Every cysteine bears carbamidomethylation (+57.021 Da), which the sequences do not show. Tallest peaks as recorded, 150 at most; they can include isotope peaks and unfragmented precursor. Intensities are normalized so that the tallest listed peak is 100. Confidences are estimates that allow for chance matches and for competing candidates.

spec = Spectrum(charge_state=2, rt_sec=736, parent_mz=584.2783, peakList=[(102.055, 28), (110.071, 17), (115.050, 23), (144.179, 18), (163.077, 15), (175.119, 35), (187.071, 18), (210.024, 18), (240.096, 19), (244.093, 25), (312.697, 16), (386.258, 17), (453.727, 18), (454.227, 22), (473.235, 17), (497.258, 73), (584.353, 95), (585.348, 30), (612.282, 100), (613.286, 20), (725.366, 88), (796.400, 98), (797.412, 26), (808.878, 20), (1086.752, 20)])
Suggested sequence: GGEQAIDNAHR (near certain)
Modifications: none
Precursor error: -0.7 ppm
Share of listed intensity explained: 64%
Cleavages seen: 7 of 10
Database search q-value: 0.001
Fragment assignments:
mz,ion
612.282,y5
796.400,y7
725.366,y6
497.258,y4
175.119,y1
102.055,E immonium
244.093,b3
115.050,b2
454.227,y8-17^2+
613.286,y5 isotope
187.071,internal GE
453.727,y8-18^2+
110.071,H immonium

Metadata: The proteins underwent trypsin digestion. Instrument = Q Exactive.